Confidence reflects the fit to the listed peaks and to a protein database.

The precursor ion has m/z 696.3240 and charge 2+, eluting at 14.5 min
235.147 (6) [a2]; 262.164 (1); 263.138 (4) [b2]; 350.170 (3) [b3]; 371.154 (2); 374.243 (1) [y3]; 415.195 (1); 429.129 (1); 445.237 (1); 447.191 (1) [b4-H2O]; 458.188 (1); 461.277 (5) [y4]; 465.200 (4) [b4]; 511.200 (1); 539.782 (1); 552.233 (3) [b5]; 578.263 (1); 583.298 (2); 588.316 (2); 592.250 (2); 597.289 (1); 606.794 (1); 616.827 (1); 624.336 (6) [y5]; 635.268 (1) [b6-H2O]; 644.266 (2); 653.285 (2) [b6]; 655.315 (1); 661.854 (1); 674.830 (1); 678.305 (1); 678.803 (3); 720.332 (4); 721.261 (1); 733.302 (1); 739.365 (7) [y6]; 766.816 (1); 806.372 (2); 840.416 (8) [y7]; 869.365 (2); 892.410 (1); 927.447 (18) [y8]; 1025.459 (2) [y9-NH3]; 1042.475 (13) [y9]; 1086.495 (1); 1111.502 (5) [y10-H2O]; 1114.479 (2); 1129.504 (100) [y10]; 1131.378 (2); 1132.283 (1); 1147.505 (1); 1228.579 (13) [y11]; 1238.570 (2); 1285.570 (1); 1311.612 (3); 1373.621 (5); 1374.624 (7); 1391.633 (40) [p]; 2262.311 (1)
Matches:
1) YVSDSTDYSLNK	0.99
Molecular formula: C60H90N14O24; Monoisotopic mass: 1390.6252 Da; Intensity explained: 78%; Observed mass: 1390.633 Da; Peptide ends: one end was not made by the enzyme; Order taken from the database: L10-K12

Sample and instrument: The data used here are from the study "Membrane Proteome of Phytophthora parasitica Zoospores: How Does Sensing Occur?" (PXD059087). Species sampled: Phytophthora nicotianae. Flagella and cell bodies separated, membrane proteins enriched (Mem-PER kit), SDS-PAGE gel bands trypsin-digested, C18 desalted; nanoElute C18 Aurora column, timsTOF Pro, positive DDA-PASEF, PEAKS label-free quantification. Conditions of this sample: material: zoospore flagella membrane fraction; time: zoospore stage; medium: V8 liquid medium, then 2% water agar for 7 days, zoospores released in water; extract: membrane-enriched (Mem-PER), SDS-PAGE gel band in-gel tryptic digest. The proteins had been digested by trypsin. Mass spectrometer used: timsTOF Pro.